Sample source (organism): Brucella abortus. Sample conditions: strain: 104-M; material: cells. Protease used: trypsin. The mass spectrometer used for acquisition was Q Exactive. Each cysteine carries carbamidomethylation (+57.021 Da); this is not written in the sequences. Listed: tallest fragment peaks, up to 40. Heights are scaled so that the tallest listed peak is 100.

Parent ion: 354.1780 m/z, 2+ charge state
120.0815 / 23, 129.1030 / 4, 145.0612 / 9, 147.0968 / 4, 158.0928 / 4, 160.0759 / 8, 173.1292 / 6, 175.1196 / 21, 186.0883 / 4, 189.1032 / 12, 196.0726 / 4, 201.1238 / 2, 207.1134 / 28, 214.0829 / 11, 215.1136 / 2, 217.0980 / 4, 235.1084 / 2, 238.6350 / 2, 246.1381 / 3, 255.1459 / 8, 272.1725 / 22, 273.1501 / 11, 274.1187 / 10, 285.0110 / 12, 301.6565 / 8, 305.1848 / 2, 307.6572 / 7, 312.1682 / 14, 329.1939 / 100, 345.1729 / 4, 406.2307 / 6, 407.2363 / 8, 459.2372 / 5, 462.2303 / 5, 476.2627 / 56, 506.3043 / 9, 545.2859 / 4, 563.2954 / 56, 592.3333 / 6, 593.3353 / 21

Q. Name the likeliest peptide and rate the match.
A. GSSFGPR
Chance of being right: 99%

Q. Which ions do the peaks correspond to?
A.
m/z 329.1939: y3
m/z 476.2627: y4
m/z 563.2954: y5
m/z 207.1134: int SF-CO
m/z 120.0815: F immonium
m/z 272.1725: y2
m/z 175.1196: y1
m/z 312.1682: y3-NH3
m/z 214.0829: b3-H2O
m/z 145.0612: b2
m/z 255.1459: y2-NH3
m/z 459.2372: y4-NH3
m/z 345.1729: precursor-H2O 2+
m/z 545.2859: y5-H2O
m/z 158.0928: y1-NH3
m/z 217.0980: int SF-H2O
m/z 235.1084: int SF
m/z 238.6350: y4 2+

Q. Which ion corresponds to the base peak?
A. Assignment for m/z 329.1939: y3, i.e. the last 3 residues (GPR), charge 1+.

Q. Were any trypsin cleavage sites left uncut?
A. Missed sites: 0.